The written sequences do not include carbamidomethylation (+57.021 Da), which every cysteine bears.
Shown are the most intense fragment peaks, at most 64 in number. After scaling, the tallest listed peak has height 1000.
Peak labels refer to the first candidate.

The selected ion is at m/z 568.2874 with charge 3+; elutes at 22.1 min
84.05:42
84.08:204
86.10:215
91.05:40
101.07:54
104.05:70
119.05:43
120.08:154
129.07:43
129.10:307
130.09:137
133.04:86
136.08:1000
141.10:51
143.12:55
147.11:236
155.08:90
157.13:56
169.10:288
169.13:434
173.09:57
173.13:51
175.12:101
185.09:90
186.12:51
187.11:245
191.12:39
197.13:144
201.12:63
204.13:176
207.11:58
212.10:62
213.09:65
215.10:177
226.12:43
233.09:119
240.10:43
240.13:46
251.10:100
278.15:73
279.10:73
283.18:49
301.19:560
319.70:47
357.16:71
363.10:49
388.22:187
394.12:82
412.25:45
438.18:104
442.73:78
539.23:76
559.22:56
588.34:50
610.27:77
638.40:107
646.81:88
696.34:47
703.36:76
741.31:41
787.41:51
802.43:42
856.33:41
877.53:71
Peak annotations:
- 147.11: y1
- 204.13: y2
- 301.19: y3
- 388.22: y4
- 588.34: y6
- 703.36: y7
- 802.43: y8
- 646.81: y12++
- 696.34: y13++
- 215.10: b2
- 129.10: y1-H2O
- 130.09: y1-NH3
- 186.12: y2-H2O
- 283.18: y3-H2O
- 187.11: a2
- 357.16: internal PVC
- 363.10: internal CSD
- 559.22: internal PVCSD
- 84.08: imm(K-NH3)
- 133.04: imm(C(cam))
Hits:
1. VDPVCSDKVDTVSPGK | 99%
Mods: only the fixed ones | Theoretical neutral mass: 1701.8244 Da | Mass error: +9.4 ppm | Cleavages seen: 10 of 15 | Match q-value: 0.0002 | Protein's organism: Felis catus | Residues the ladder does not order: V1-D2, C5-K8, T11-V12
Probable second peptide in the scan: YDDMATCMK, charge 2, m/z 567.72; its peaks: y2 278.15, b2 279.10, b3 394.12, y3 438.18, y4 539.23, y6 741.31

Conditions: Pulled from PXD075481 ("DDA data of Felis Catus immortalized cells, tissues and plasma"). The biological source of the sample is Felis catus. Protease used: trypsin. Spectra were acquired by HCD fragmentation; the instrument was Q Exactive HF.